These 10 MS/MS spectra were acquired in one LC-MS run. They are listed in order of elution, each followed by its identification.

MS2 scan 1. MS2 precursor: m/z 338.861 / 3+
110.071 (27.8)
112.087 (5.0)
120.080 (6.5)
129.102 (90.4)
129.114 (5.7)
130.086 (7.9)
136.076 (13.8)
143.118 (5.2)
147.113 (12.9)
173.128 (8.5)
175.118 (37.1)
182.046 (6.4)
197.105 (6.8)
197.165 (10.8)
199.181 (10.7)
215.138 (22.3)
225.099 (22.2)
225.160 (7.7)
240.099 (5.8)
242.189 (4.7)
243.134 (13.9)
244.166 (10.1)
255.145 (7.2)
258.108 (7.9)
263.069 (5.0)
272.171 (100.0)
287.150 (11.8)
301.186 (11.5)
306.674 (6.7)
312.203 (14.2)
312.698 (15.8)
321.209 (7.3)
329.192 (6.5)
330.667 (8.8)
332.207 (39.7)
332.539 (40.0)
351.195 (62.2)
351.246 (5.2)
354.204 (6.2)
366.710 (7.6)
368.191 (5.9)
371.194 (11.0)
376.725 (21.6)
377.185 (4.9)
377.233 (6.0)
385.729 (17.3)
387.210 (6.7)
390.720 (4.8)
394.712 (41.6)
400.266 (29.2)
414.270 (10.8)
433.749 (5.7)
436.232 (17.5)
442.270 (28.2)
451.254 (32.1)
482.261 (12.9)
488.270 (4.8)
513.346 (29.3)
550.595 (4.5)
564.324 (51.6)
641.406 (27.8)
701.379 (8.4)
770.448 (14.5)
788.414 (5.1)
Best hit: LLSC[Carbamidomethyl]VLGPR 90%
Matched peaks:
112.087  immonium R-NH3
129.114  immonium R
175.118  y1
199.181  a2
255.145  y2-NH3
272.171  y2
329.192  y3
351.195  y6++
394.712  y7++
442.270  y4
451.254  y8++
701.379  y6
788.414  y7

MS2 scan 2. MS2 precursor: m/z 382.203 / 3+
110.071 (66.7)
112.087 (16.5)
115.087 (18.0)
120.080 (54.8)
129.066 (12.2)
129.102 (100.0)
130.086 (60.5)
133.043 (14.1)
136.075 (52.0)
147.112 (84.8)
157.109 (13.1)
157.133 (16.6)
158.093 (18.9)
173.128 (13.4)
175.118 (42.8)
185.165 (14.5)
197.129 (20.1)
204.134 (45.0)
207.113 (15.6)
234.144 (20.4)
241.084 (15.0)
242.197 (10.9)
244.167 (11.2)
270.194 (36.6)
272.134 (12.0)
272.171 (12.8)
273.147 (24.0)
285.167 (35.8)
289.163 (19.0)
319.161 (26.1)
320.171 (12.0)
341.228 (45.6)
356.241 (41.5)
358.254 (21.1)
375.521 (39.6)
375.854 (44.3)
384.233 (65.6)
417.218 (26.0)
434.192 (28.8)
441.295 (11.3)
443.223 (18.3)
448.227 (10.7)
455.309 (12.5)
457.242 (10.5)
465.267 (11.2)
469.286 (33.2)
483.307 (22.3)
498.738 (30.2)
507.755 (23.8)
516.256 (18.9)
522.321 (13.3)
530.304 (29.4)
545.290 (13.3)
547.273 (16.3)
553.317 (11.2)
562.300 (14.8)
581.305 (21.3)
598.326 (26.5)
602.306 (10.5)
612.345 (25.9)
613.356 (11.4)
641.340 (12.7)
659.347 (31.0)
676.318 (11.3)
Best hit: RLAQELDDGK 99%
Matched peaks:
112.087  immonium R-NH3
129.102  y1-H2O
130.086  y1-NH3
147.112  y1
204.134  y2
242.197  a2
270.194  b2
319.161  y3
341.228  b3
434.192  y4
441.295  a4
469.286  b4
547.273  y5
581.305  b5-NH3
598.326  b5
676.318  y6

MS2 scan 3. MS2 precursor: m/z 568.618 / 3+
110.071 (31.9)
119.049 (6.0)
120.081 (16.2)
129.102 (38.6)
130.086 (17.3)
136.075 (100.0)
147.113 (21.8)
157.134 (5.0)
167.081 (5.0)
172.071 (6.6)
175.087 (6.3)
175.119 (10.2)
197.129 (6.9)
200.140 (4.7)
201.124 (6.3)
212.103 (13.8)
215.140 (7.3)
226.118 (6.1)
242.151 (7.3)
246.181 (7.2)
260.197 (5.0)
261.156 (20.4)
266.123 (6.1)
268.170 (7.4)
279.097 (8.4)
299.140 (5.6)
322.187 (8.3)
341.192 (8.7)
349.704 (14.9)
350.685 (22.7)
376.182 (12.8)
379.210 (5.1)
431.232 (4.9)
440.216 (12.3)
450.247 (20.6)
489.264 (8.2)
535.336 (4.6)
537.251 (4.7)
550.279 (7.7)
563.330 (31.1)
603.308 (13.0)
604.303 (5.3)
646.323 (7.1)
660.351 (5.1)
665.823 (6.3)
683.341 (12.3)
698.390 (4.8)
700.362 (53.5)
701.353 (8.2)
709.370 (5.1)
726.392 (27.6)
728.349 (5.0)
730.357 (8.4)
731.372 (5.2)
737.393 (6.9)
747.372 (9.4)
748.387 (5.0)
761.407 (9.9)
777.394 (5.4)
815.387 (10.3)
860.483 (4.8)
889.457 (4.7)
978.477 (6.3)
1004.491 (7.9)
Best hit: ALHQLYYDPNIDNK 99%
Matched peaks:
110.071  immonium H
129.102  y1-H2O
130.086  y1-NH3
136.075  immonium Y
147.113  y1
157.134  a2
212.103  PN internal
242.151  QL internal
261.156  y2
266.123  HQ internal
279.097  YD internal
322.187  b3
350.685  y6++
376.182  y3
379.210  LHQ internal
440.216  LYY internal
450.247  b4
489.264  y4
535.336  a5
563.330  b5
603.308  y5
683.341  y6-NH3
700.362  y6
709.370  b6-NH3
726.392  b6
815.387  y7
889.457  b7
1004.491  b8

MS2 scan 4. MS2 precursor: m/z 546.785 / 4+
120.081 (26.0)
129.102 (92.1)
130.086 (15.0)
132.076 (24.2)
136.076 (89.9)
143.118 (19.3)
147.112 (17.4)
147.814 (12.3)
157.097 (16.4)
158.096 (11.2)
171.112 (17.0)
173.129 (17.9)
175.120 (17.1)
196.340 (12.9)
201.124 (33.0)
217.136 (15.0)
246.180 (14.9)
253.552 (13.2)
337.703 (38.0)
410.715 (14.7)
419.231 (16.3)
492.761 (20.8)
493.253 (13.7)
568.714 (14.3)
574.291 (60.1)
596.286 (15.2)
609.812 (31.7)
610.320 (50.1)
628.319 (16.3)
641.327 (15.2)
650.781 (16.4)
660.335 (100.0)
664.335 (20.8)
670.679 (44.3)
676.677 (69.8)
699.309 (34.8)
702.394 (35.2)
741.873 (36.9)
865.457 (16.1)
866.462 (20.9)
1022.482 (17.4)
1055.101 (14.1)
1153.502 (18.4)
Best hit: GVFRELYTAYSREPDRPK 90%
Matched peaks:
120.081  immonium F
129.102  a2
130.086  y1-NH3
136.076  immonium Y
147.112  y1
157.097  b2
492.761  y8++
574.291  y9++
609.812  y10++
660.335  y11++
676.677  y16+++
702.394  b6
741.873  y12++
865.457  b7

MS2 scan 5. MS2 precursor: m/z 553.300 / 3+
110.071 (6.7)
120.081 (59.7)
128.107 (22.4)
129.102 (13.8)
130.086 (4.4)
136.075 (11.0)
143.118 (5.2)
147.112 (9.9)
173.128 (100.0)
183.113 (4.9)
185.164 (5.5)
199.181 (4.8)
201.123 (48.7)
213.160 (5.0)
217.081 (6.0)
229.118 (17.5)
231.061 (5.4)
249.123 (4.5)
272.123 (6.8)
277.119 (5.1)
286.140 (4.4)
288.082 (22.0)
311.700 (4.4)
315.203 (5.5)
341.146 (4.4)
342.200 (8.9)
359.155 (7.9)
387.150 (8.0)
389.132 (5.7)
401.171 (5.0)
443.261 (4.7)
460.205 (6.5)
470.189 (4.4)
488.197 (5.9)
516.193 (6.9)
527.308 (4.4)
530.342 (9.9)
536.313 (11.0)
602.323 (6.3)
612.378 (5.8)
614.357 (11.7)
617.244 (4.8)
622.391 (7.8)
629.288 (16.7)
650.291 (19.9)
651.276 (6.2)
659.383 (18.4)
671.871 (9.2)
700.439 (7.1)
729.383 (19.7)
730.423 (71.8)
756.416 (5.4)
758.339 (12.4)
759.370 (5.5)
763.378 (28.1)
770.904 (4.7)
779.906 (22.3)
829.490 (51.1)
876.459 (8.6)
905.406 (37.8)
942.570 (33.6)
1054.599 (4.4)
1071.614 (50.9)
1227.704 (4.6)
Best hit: VTDDGVELVAENLRK 90%
Matched peaks:
129.102  y1-H2O
130.086  y1-NH3
147.112  y1
173.128  a2
183.113  b2-H2O
185.164  LV-CO internal
201.123  b2
213.160  LV internal
217.081  TD internal
229.118  VE internal
231.061  DD internal
272.123  DGV internal
286.140  GVE internal
288.082  DDG internal
342.200  VEL internal
387.150  DDGV internal
389.132  TDDG internal
460.205  a5
470.189  b5-H2O
488.197  b5
527.308  y9-H2O++
530.342  y4
536.313  y9++
614.357  y11++
659.383  y5
671.871  y12++
729.383  y13++
730.423  y6
770.904  y14-H2O++
779.906  y14++
829.490  y7
942.570  y8
1054.599  y9-NH3
1071.614  y9
1227.704  y11

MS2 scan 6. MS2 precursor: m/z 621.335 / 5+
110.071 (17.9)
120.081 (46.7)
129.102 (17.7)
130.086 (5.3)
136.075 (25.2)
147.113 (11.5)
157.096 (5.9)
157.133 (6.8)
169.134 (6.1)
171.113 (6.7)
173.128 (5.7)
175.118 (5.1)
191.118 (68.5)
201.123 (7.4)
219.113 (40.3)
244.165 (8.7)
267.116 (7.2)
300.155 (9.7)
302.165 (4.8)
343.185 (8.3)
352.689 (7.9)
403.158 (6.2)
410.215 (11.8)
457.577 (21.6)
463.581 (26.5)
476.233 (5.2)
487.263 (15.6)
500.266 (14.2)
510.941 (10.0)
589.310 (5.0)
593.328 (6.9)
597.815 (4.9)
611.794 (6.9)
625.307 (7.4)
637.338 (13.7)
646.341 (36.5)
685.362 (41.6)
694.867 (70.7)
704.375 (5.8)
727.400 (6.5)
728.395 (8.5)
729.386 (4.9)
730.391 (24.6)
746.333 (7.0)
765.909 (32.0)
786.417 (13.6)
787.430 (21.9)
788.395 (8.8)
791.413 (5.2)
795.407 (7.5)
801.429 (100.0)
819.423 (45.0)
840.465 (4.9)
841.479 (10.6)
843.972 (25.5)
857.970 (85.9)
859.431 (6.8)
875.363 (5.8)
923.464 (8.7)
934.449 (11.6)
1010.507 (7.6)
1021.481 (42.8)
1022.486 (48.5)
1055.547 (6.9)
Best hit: AHRPTLDALREQAAALPPALSHTPEVQGR 90%
Matched peaks:
110.071  immonium H
173.128  LS-CO internal
175.118  y1
201.123  LS internal
300.155  LDA internal
343.185  y6++
463.581  b12+++
487.263  b13+++
510.941  b14+++
597.815  y11++
637.338  y12-H2O++
646.341  y12++
685.362  y6
694.867  b12++
727.400  b21+++
730.391  b13++
765.909  b14++
786.417  y7
791.413  b7
801.429  b15++
857.970  b16++
923.464  y8
1010.507  y9
Probably mixed in: AFSDPFVEAEK (2+, m/z 620.30): y1 147.113, b2 219.113, y4 476.233, y7 819.423, y8 934.449, y9 1021.481

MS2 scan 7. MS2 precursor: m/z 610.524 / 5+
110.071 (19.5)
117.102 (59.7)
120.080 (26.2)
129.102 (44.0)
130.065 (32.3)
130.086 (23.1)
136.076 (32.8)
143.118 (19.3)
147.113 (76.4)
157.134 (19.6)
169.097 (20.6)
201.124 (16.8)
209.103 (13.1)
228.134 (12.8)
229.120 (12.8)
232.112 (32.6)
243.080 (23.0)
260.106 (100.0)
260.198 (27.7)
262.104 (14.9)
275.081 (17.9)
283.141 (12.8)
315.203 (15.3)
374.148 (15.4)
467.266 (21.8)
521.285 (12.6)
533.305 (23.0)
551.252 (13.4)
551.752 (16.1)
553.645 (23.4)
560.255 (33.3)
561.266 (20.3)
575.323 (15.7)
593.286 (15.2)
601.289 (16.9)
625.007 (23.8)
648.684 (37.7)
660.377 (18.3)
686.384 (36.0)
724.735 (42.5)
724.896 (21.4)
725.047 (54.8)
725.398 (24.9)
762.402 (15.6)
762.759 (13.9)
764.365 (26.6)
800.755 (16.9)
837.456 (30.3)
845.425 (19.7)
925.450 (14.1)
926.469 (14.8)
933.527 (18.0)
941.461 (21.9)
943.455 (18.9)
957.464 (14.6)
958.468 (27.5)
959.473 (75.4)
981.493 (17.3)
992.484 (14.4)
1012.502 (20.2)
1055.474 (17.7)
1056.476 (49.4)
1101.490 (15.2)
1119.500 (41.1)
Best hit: AHLAQQDLDLAAEREAALQAPHVLSQPR 90%
Matched peaks:
110.071  immonium H
209.103  b2
467.266  y8++
521.285  b5
625.007  y17+++
648.684  y18+++
686.384  y19+++
724.735  y20+++
764.365  b7
800.755  y22+++
926.469  b26+++
933.527  y8
992.484  b9

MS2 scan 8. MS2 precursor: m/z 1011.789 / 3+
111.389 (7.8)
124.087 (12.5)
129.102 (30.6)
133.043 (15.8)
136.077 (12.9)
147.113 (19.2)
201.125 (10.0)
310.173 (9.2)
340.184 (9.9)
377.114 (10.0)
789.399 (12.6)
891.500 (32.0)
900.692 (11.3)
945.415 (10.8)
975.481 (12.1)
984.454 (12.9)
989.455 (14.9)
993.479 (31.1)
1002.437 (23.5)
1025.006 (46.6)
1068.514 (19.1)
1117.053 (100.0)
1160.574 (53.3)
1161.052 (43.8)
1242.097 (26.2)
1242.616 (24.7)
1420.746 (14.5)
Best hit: SSC[Carbamidomethyl]SEYSPSPSLDSEAETLDGGPTRLYK 90%
Matched peaks:
129.102  y1-H2O
133.043  immonium C(cam)
136.077  immonium Y
147.113  y1
310.173  y2
377.114  C[Carbamidomethyl]SE internal
891.500  y8
1025.006  y19++
1068.514  y20++
1117.053  y21++
1160.574  y22++
1242.097  y23++
1420.746  y13

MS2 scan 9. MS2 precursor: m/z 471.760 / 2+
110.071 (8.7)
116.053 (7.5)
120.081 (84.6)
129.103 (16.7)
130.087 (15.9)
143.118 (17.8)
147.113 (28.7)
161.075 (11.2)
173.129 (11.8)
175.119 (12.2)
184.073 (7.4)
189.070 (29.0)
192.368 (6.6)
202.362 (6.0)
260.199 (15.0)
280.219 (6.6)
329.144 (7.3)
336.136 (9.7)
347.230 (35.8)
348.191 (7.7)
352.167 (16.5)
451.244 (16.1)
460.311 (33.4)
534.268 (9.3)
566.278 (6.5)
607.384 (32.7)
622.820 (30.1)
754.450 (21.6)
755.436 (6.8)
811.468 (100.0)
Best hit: MGFFLSLK 99%
Matched peaks:
120.081  immonium F
129.103  y1-H2O
130.087  y1-NH3
147.113  y1
161.075  a2
189.070  b2
260.199  y2
336.136  b3
347.230  y3
348.191  FLS internal
352.167  GFF internal
460.311  y4
607.384  y5
754.450  y6
811.468  y7

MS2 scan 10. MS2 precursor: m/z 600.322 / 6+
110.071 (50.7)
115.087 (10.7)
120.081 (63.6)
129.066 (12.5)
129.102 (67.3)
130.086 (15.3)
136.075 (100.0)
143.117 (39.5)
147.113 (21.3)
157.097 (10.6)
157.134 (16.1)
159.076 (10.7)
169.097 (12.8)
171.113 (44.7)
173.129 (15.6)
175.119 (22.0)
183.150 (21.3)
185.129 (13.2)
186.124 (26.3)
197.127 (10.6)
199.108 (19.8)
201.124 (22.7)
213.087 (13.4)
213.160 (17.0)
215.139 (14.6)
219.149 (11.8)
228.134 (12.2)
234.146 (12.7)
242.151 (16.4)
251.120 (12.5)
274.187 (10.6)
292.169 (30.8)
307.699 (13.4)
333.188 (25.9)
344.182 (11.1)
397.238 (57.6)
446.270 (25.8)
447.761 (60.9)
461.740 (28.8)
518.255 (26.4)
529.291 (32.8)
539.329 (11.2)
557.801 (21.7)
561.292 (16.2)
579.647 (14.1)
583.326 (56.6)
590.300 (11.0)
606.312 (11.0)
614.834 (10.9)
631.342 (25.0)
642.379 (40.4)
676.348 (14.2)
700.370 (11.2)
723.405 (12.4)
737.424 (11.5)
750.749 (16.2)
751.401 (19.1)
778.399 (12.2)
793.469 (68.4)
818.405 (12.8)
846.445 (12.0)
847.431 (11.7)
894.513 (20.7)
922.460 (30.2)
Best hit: LGKTEIVQLLLQHMAHPDAATTNGYTPLHISAR 90%
Matched peaks:
110.071  immonium H
136.075  immonium Y
143.117  a2
159.076  SA internal
171.113  b2
173.129  IS-CO internal
175.119  y1
186.124  GK internal
199.108  TP internal
201.124  IS internal
213.087  PD internal
213.160  IV internal
228.134  VQ internal
242.151  QL internal
292.169  y5++
333.188  y3
344.182  TEI internal
397.238  y7++
446.270  y4
447.761  y8++
529.291  b5
539.329  b10-H2O++
557.801  y10++
583.326  y5
606.312  y11-NH3++
614.834  y11++
642.379  b6
751.401  y14++
778.399  y15-NH3++
793.469  y7
847.431  b24+++
894.513  y8

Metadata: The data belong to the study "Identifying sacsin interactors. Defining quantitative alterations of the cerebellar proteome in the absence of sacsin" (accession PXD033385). Species in the dataset: Homo sapiens and Mus musculus. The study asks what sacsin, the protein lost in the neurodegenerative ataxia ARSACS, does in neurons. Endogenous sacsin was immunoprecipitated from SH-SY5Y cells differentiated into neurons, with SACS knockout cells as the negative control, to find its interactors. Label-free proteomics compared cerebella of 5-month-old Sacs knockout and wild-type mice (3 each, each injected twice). Protease for the digest: trypsin. The fragments were produced by HCD.